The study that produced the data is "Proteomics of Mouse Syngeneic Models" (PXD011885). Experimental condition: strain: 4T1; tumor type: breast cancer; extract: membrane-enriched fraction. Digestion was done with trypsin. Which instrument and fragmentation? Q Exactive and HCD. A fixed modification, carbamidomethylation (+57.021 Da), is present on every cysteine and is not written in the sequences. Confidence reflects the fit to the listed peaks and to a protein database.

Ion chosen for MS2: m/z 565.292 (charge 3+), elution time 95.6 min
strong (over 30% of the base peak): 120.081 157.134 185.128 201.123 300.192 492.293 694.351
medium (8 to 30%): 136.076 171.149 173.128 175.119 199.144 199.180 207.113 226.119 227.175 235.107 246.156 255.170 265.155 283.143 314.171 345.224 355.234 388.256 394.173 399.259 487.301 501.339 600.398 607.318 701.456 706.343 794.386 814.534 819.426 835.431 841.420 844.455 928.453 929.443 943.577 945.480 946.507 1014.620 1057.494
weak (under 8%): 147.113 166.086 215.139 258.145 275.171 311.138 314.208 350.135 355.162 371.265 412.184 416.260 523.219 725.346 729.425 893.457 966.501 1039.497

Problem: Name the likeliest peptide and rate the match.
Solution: IIQGPQESFSDFVAR (confident)

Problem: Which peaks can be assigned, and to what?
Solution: 120.081 is immonium F; 175.119 is y_1; 199.180 is a_2; 227.175 is b_2; 246.156 is y_2; 345.224 is y_3; 350.135 is internal FSD; 355.162 is internal PQE; 355.234 is b_3; 412.184 is internal GPQE; 492.293 is y_4; 607.318 is y_5; 694.351 is y_6; 725.346 is y_13-H2O²⁺; 835.431 is b_8-H2O; 841.420 is y_7; 928.453 is y_8; 1057.494 is y_9
Probable second peptide in the scan: LAELTVLLQK, charge 2, m/z 564.36; its peaks: 147.113 is y_1; 185.128 is b_2; 275.171 is y_2; 314.171 is b_3; 388.256 is y_3; 501.339 is y_4; 701.456 is y_6; 814.534 is y_7; 943.577 is y_8; 1014.620 is y_9